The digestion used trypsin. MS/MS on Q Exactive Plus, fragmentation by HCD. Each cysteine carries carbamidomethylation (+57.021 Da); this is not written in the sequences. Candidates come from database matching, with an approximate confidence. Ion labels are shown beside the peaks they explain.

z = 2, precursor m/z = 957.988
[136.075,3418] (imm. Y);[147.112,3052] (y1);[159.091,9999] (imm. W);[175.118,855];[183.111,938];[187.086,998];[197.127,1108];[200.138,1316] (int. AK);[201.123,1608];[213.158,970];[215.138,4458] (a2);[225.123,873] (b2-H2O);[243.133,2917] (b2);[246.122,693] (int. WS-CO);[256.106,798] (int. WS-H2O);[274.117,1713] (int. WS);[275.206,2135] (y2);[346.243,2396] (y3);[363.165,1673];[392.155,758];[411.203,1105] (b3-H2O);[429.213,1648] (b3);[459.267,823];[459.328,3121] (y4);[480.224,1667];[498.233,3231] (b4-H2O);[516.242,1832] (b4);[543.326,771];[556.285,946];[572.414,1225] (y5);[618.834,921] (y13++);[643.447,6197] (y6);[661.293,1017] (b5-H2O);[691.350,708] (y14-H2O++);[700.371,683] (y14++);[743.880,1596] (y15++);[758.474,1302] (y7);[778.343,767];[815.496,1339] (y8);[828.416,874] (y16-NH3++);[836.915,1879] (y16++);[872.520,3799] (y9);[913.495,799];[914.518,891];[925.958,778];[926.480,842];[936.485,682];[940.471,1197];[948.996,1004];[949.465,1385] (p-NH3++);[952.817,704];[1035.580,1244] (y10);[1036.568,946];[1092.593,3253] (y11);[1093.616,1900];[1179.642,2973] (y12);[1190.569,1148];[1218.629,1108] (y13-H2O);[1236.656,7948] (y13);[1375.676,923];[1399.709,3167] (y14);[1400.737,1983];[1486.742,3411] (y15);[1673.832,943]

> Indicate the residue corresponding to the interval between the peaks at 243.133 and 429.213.
It works out to 186.080, which fits tryptophan (W) (residue mass 186.079).

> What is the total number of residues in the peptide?
Residue count: 18.

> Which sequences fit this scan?
EIWSYGSGYGGN(deam)AILAKK
P(correct): 99%
Other possibilities: n/a

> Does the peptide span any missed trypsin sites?
The number of missed sites is 1: after K17.

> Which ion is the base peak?
The peak at m/z 159.091 is the ion imm. W, which here means the immonium ion of tryptophan.